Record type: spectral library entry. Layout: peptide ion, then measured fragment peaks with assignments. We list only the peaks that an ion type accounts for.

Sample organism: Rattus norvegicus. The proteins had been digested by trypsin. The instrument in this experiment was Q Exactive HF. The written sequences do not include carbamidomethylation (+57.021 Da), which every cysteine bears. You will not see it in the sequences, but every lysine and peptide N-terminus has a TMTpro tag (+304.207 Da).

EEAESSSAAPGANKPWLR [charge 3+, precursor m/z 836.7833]
<peaks>
> 175.119 = 59 y1
> 305.214 = 28 whole tag
> 406.262 = 11 a1
> 434.257 = 47 b1
> 554.308 = 14 y4-NH3
> 563.299 = 53 b2
> 571.335 = 87 y4
> 634.336 = 75 b3
> 763.379 = 123 b4
> 772.464 = 25 internal PGANK
> 832.400 = 30 b5-H2O
> 850.410 = 78 b5
> 919.432 = 37 b6-H2O
> 937.443 = 24 b6
> 1003.636 = 23 y5
> 1006.467 = 48 b7-H2O
> 1024.474 = 39 b7
> 1077.501 = 46 b8-H2O
> 1095.512 = 70 b8
> 1117.679 = 30 y6
> 1166.544 = 108 b9
> 1245.739 = 44 y8
> 1325.766 = 50 y9-NH3
> 1342.791 = 634 y9
> 1413.829 = 129 y10
> 1484.867 = 51 y11
> 1571.897 = 46 y12
> 1658.930 = 45 y13
> 1745.961 = 73 y14
> 1875.010 = 25 y15
> 1938.004 = 35 b14
> 1946.043 = 36 y16
> 2075.081 = 34 y17
> 2204.129 = 17 b16-NH3
> 2317.181 = 14 b17-NH3
> 2508.332 = 1000 p
</peaks>
Chance of being right: 99%